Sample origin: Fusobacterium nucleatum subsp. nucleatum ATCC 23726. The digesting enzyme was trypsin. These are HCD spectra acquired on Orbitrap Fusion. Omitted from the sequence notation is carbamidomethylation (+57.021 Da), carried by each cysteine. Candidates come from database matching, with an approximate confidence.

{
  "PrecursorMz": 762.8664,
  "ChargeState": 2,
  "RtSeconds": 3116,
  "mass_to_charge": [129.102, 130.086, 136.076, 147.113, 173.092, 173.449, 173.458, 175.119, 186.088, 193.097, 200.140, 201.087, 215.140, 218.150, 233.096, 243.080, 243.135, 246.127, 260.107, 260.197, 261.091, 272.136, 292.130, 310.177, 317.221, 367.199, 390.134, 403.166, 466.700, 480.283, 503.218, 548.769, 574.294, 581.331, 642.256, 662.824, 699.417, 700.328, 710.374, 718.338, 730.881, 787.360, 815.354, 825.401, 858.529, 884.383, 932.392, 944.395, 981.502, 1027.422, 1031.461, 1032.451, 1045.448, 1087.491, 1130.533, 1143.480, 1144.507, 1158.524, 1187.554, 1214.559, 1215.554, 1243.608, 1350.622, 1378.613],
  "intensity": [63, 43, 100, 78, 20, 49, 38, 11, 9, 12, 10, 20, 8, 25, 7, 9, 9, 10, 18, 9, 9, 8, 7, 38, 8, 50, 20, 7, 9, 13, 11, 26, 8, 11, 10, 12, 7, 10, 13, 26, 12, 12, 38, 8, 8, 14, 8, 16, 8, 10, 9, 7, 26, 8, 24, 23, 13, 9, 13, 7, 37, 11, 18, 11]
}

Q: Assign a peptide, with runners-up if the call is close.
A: AELDDRN(deam)ETIGYK (prob. 99%)

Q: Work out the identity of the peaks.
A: 129.10 -> y1-H2O+, 130.09 -> y1-NH3+, 136.08 -> imm. Y, 147.11 -> y1+, 173.09 -> a2+, 201.09 -> b2+, 215.14 -> internal-TI, 243.14 -> internal-EL, 272.14 -> internal-DR, 310.18 -> y2+, 367.20 -> y3+, 480.28 -> y4+, 548.77 -> y9++, 581.33 -> y5+, 662.82 -> y11++, 700.33 -> b6+, 710.37 -> y6+, 718.34 -> y12-H2O++, 787.36 -> a7+, 815.35 -> b7+, 825.40 -> y7+, 944.40 -> b8+, 981.50 -> y8+, 1045.45 -> b9+, 1130.53 -> a10+, 1158.52 -> b10+, 1187.55 -> a11+, 1215.55 -> b11+, 1350.62 -> a12+, 1378.61 -> b12+

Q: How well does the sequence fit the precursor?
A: The m/z calculates to 762.8625, so the error is +5.2 ppm.

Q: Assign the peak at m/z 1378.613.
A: You are looking at b12+ at m/z 1378.613, which corresponds to the first 12 residues (AELDDRNETIGY), charge 1+.